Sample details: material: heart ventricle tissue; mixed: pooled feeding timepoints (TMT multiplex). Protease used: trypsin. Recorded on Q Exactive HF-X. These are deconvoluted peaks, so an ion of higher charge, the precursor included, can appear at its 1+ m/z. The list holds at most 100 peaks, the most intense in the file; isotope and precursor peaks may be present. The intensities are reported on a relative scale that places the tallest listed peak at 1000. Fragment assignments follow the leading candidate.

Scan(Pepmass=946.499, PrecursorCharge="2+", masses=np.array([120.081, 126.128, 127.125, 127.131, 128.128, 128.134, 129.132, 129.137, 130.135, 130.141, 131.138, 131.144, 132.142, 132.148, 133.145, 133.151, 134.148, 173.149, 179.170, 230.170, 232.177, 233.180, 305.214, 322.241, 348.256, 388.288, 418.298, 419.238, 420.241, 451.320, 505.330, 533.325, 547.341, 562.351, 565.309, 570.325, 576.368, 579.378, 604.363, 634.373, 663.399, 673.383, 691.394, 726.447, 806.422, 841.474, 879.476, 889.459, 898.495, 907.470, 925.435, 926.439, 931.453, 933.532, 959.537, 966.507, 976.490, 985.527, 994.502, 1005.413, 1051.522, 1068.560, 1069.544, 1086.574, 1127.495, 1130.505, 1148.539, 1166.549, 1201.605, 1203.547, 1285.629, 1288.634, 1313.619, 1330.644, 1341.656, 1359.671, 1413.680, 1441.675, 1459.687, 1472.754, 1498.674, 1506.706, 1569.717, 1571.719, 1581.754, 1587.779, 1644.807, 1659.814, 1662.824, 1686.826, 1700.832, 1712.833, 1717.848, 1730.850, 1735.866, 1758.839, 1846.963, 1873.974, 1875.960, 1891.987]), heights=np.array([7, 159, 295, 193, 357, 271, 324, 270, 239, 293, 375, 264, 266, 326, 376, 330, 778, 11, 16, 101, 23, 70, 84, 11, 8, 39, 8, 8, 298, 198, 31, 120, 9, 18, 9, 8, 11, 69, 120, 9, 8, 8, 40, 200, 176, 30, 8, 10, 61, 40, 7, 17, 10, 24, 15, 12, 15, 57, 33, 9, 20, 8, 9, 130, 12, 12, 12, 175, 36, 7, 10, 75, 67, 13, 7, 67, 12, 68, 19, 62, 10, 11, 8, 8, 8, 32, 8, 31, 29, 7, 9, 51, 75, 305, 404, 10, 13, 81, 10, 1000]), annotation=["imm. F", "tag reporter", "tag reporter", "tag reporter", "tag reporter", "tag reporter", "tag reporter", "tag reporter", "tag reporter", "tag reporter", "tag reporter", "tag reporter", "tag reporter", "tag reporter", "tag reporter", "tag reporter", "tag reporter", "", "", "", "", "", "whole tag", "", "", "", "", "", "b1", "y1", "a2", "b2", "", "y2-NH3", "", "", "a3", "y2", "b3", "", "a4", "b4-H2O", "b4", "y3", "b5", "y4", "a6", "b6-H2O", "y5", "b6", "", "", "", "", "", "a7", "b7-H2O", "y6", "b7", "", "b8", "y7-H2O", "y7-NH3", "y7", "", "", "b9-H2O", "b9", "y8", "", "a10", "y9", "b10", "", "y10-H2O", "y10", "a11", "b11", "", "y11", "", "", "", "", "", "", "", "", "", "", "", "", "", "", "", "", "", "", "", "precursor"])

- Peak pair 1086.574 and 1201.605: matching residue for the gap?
  It works out to 115.031, which fits aspartate (D) (residue mass 115.027).

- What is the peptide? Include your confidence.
  [TMTpro]-DIASDTSGDFQK[TMTpro] - secure